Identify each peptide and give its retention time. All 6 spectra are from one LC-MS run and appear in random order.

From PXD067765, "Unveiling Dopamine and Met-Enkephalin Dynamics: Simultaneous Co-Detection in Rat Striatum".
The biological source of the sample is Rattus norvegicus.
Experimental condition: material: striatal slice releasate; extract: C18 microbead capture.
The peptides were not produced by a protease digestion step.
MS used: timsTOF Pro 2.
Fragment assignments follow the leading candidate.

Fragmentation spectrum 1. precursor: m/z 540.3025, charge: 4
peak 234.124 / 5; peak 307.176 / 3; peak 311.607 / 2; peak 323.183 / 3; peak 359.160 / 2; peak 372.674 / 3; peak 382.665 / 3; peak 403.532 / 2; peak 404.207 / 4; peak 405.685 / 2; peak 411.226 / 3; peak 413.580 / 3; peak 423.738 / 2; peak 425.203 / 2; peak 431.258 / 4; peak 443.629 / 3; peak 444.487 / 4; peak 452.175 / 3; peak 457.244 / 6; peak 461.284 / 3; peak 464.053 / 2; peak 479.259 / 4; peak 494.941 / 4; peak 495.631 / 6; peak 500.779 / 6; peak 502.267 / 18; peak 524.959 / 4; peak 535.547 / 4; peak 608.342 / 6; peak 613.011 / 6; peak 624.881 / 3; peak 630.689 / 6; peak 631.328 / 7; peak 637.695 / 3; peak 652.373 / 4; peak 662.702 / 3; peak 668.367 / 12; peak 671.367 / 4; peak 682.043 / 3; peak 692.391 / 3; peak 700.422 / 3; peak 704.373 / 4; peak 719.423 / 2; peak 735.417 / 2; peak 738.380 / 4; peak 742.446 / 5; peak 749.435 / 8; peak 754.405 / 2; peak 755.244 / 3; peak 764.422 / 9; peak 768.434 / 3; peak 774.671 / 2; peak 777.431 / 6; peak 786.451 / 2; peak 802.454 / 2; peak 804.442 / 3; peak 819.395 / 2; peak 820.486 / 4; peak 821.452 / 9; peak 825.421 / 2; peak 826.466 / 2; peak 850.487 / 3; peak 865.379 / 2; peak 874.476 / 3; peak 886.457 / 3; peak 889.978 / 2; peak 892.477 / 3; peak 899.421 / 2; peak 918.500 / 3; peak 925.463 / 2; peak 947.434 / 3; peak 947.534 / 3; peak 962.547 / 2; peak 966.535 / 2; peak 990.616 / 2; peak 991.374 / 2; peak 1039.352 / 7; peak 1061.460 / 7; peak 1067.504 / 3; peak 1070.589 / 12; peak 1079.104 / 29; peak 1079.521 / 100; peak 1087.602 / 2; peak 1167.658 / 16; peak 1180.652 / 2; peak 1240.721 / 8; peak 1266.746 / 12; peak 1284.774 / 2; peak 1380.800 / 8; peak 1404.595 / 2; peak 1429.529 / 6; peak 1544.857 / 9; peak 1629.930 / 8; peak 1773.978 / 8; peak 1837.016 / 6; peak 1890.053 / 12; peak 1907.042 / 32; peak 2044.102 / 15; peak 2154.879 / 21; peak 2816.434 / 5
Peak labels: 892.477 y7+ | 786.451 y13++ | 850.487 y14++ +K | 1837.016 y15+ +H | 613.011 y15+++ | 700.422 b6+ | 1070.589 b9+ +RVD | 1167.658 b10+ +P | 1266.746 b11+ +V | 1380.800 b12+ +N | 764.422 b13++ +F | 668.367 b17+++ | 307.176 y5-H2O++ | 874.476 y7-H2O+ | 777.431 y13-H2O++ | 1890.053 y16-H2O+ | 624.881 b11-H2O++
Top candidate: LHAHKLRVDPVNFKFLSH, probability 0.99
RT (min): 23.2

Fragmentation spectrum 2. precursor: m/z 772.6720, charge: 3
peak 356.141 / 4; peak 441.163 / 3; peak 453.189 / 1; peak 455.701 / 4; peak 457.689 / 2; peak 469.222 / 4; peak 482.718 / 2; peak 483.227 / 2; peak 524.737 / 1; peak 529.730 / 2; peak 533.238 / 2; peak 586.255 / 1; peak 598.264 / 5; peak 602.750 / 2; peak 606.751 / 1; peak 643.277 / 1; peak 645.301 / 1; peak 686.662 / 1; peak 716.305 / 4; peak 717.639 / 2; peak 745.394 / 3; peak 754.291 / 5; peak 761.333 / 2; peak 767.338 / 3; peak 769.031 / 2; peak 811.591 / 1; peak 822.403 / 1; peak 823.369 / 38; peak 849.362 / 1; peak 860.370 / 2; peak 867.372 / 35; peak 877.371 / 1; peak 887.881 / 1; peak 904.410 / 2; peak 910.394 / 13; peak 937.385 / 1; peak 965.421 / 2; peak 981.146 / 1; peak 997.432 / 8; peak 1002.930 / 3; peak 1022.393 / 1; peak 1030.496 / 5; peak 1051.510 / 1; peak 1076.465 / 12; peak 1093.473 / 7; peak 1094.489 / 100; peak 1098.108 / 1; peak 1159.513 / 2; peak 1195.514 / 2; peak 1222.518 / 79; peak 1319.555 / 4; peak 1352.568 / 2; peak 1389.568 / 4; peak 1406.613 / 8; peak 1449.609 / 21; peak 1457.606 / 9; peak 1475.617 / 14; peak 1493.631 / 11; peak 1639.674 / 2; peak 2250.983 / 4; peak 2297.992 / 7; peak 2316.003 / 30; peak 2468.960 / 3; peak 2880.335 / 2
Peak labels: 469.222 y3+ +RM(ox)F | 598.264 y4+ +E | 823.369 y6+ +PQ | 910.394 y7+ +S | 455.701 y7++ | 997.432 y8+ +S | 1094.489 y9+ +P | 1352.568 y11+ +EE | 1449.609 y12+ +P | 441.163 b4+ | 754.291 b7+ +PSE | 867.372 b8+ +L | 482.718 b9++ +P | 1093.473 b10+ +E | 1222.518 b11+ +E | 1319.555 b12+ +P | 1406.613 b13+ +S | 1493.631 b14+ +S | 1030.496 y9-CH4SO+ | 1076.465 y9-H2O+ | 1159.513 y10-CH4SO+ | 716.305 y12-H2O++ | 849.362 b8-H2O+ | 602.750 b11-H2O++ | 1475.617 b14-H2O+ | 2316.003 precursor+ | 356.141 int PEE | 453.189 int PEEP
Top candidate: TSDHPSELPEEPSSPQERM(ox)F, probability 0.99
RT (min): 14.5

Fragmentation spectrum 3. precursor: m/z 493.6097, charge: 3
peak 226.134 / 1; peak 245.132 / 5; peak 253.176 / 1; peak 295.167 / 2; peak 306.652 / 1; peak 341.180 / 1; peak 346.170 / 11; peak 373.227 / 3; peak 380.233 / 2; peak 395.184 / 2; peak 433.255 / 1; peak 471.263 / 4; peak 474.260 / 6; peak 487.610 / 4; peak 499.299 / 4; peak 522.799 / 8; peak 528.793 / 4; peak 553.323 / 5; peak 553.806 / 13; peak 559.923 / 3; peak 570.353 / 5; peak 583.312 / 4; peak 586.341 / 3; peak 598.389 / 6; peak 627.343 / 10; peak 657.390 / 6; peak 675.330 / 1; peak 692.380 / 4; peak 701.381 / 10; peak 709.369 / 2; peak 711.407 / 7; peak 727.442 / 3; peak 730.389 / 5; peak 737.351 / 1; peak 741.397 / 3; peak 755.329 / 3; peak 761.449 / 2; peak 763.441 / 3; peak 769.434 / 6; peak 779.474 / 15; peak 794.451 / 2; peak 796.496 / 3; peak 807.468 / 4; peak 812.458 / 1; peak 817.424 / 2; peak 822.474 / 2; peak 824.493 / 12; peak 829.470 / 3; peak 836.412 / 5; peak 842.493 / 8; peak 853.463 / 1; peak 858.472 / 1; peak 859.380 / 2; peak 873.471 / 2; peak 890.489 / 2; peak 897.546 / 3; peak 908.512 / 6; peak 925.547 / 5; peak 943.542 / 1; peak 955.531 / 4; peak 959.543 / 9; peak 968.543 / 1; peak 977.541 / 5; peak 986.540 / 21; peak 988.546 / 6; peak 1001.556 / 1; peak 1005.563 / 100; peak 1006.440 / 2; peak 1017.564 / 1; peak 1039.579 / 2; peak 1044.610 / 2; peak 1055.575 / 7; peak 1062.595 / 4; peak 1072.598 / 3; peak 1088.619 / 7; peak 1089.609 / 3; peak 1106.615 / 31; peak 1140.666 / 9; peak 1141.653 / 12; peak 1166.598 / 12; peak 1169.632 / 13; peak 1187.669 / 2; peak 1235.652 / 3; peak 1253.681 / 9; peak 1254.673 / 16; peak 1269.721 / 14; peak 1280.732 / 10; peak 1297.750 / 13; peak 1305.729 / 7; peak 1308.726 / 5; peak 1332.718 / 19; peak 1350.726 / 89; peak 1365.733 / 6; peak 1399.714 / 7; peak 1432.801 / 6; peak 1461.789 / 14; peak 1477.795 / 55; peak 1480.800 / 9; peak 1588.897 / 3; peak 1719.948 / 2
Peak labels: 295.167 y2+ +LY | 779.474 y6+ | 908.512 y7+ +E | 1005.563 y8+ +P | 1106.615 y9+ +T | 553.806 y9++ | 1253.681 y10+ +F | 627.343 y10++ | 1350.726 y11+ +P | 373.227 b3+ +KPF | 474.260 b4+ +T | 955.531 b8+ | 1297.750 b11+ +KTL | 761.449 y6-H2O+ | 890.489 y7-H2O+ | 988.546 y8-NH3+ | 1088.619 y9-H2O+ | 1235.652 y10-H2O+ | 1332.718 y11-H2O+ | 1280.732 b11-NH3+ | 487.610 precursor-H2O+++ | 346.170 int PFT | 711.407 int PEVRKT | 1089.609 y9-H2O+ iso1
Top candidate: KPFTPEVRKTLY, probability 0.99
RT (min): 13.6

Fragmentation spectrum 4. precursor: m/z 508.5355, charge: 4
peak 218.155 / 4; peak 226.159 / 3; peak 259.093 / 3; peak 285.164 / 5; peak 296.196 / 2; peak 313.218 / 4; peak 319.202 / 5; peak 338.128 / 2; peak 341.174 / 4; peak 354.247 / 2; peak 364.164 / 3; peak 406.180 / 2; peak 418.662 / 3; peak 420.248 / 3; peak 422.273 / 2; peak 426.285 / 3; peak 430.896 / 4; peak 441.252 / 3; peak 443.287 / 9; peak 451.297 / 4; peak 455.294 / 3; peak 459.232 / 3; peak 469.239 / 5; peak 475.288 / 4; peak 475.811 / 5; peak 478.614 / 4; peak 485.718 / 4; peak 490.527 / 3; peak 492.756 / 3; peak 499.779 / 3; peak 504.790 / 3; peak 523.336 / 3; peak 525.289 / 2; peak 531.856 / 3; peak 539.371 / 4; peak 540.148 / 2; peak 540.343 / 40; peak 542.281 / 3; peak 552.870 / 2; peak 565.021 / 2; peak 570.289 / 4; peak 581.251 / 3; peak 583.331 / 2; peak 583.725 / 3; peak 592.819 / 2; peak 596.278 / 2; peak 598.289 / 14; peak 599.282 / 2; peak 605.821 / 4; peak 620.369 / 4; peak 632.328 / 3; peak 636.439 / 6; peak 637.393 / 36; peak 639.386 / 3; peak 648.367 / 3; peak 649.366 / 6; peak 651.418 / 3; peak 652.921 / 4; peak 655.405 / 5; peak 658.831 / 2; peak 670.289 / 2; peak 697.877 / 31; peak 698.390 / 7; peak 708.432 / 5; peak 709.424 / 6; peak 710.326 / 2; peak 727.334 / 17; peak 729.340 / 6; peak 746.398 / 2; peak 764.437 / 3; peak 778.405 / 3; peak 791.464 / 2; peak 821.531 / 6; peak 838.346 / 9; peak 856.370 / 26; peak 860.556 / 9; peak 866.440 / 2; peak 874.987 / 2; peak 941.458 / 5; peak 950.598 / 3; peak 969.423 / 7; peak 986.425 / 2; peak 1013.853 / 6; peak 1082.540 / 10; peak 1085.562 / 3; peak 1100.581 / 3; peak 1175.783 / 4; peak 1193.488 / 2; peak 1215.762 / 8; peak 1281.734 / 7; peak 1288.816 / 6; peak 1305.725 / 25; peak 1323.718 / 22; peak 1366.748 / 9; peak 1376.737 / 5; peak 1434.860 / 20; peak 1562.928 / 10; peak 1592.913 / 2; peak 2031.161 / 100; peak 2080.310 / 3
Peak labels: 218.155 y2+ +KA | 443.287 y4+ +PK | 540.343 y5+ +P | 637.393 y6+ +P | 319.202 y6++ | 708.432 y7+ +A | 821.531 y8+ +L | 531.856 y10++ +IK | 1175.783 y11+ +I | 652.921 y12++ +E | 478.614 y13+++ +E | 1562.928 y14+ +E | 285.164 b2+ +RQ | 469.239 b4+ +PS | 598.289 b5+ +E | 727.334 b6+ +E | 364.164 b6++ | 856.370 b7+ +E | 969.423 b8+ +I | 1082.540 b9+ +I | 605.821 b10++ +K | 1323.718 b11+ +L | 697.877 b12++ +A | 746.398 b13++ +P | 523.336 y5-NH3+ | 620.369 y6-NH3+ | 581.251 b5-NH3+ | 710.326 b6-NH3+ | 838.346 b7-H2O+ | 1305.725 b11-H2O+ | 1376.737 b12-H2O+ | 441.252 a4+ | 570.289 a5+ | 941.458 a8+ | 2031.161 precursor+ | 259.093 int EE | 313.218 int KLA | 354.247 int PKK | 451.297 int PPKK | 599.282 b5+ iso1 | 698.390 b12++ iso1
Top candidate: RQPSEEEIIKLAPPPKKA, probability 0.99
RT (min): 13.9

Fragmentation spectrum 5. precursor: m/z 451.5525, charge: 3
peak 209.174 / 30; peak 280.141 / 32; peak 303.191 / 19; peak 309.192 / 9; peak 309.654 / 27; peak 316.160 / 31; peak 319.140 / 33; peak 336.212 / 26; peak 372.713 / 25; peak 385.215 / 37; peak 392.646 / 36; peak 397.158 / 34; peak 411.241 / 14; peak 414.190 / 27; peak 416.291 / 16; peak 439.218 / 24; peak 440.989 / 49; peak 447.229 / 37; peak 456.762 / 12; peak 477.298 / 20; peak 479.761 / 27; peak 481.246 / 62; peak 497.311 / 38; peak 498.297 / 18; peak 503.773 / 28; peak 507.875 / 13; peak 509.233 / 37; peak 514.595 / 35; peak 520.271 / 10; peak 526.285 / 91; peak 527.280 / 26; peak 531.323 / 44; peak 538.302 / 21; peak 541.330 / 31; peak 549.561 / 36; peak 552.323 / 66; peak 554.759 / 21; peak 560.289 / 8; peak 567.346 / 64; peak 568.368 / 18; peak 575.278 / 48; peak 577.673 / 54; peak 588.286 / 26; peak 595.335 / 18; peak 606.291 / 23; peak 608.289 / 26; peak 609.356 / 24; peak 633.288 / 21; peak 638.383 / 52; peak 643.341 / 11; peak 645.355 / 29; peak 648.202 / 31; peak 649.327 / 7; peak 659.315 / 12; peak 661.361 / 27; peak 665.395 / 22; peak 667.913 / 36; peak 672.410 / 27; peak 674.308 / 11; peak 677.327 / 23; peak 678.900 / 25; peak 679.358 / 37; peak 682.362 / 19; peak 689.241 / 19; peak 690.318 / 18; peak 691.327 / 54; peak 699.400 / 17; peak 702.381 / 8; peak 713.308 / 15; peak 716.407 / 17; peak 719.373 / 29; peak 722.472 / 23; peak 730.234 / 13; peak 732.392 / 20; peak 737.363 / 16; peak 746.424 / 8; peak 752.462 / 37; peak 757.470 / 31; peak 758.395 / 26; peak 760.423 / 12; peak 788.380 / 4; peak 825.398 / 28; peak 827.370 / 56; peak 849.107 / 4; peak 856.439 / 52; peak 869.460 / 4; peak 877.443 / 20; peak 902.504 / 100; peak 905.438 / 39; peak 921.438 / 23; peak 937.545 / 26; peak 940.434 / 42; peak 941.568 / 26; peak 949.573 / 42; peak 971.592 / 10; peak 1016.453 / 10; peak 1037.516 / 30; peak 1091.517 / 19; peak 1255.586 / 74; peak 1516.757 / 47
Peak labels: 319.140 y2+ +HY | 633.288 y6+ | 690.318 y7+ +G | 827.370 y8+ +H | 414.190 y8++ | 940.434 y9+ +L | 1037.516 y10+ +P | 554.759 y11++ +A | 1255.586 y12+ +F | 316.160 b3+ +PFA | 526.285 b5+ +PL | 921.438 b10+ | 645.355 b6-H2O+ | 702.381 b7-H2O+ | 498.297 a5+ | 527.280 b5+ iso1
Top candidate: PFAPLHGGGSLHY, probability 0.90
RT (min): 15.8

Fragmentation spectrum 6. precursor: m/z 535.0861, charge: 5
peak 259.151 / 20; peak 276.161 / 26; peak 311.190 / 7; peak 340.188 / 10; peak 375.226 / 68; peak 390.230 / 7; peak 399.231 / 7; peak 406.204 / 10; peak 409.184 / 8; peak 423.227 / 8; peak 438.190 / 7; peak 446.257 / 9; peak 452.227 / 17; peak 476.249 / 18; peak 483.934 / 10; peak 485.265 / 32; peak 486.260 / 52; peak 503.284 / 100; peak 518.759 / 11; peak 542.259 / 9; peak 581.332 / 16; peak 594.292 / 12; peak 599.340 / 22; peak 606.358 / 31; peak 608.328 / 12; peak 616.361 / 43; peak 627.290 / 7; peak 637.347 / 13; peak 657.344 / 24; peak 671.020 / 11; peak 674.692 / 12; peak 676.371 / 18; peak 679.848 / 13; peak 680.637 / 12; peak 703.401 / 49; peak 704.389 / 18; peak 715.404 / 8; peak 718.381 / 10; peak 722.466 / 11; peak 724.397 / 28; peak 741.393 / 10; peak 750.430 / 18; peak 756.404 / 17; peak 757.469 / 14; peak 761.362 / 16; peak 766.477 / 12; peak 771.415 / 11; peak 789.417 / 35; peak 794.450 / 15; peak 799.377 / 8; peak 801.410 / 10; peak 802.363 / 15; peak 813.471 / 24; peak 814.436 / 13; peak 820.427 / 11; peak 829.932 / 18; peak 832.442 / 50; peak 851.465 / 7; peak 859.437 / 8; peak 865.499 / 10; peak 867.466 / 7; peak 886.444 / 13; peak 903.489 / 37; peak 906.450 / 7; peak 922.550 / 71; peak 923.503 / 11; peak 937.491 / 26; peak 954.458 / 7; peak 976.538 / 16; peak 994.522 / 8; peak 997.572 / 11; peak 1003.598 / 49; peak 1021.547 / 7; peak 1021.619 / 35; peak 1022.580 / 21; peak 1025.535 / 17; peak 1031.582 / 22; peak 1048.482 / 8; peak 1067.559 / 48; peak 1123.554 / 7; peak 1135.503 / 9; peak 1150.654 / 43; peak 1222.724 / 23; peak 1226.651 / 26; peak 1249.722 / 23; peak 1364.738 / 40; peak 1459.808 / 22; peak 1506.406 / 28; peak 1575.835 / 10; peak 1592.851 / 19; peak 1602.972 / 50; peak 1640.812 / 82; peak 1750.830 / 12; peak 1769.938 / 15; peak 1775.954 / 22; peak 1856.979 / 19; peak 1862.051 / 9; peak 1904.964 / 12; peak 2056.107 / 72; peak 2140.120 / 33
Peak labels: 276.161 y2+ +TR | 375.226 y3+ +V | 503.284 y4+ +Q | 616.361 y5+ +L | 703.401 y6+ +S | 832.442 y7+ +E | 903.489 y8+ +A | 452.227 y8++ | 1031.582 y9+ +K | 761.362 y13++ | 606.358 b5+ | 794.450 b7+ +ST | 922.550 b8+ +K | 1021.619 b9+ +V | 1150.654 b10+ +E | 1249.722 b11+ +V | 1364.738 b12+ +D | 756.404 b13++ +M(ox) | 1640.812 b14+ +E | 485.265 y4-H2O+ | 486.260 y4-NH3+ | 599.340 y5-NH3+ | 814.436 y7-H2O+ | 886.444 y8-NH3+ | 390.230 b3-NH3+ | 676.371 b6-NH3+ | 1003.598 b9-H2O+ | 1775.954 b16-CH4SO+
Top candidate: RHIKASTKVEVDM(ox)EKAESLQVTR, probability 0.99
RT (min): 11.8